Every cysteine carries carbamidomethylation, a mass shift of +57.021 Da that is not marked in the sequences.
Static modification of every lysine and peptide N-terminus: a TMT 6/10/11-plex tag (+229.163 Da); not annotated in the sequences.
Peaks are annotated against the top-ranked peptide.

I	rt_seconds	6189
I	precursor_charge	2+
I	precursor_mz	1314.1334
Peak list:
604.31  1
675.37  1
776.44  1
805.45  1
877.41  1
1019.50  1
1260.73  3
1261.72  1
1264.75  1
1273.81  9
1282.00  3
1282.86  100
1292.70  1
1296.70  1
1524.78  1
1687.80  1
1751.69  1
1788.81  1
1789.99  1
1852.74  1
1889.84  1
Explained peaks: {"675.37": "b4", "776.44": "b5", "1019.50": "y9", "604.31": "b3", "805.45": "y7"}
Assignment: SWTATTYM(+15.99)EYETLTLGDMIR
ID confidence: more likely than not
Also possible: SWTATTYMEYETLTLGDM(+15.99)IR (less likely)
Protein: Dipeptidyl peptidase 1 (CTSC, P53634); Protein positions: 184-203; Protein's organism: Homo sapiens; Measured neutral mass: 2626.252 Da

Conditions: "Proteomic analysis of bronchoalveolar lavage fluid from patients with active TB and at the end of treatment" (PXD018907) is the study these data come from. Source species: Homo sapiens. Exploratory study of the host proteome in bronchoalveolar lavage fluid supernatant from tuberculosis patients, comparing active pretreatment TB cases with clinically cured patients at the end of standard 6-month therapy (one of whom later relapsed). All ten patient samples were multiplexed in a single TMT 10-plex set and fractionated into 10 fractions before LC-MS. The sample: material: bronchoalveolar lavage fluid supernatant; mixed groups: active TB pretreatment and end of treatment in one TMT set; extract: albumin and IgG depleted, C18 StageTip fractionated peptides; fraction: fraction 5. The proteins were cleaved with trypsin. MS2 spectra: CID, acquired on Orbitrap Fusion Lumos. Fragment tolerance: 0.5 m/z.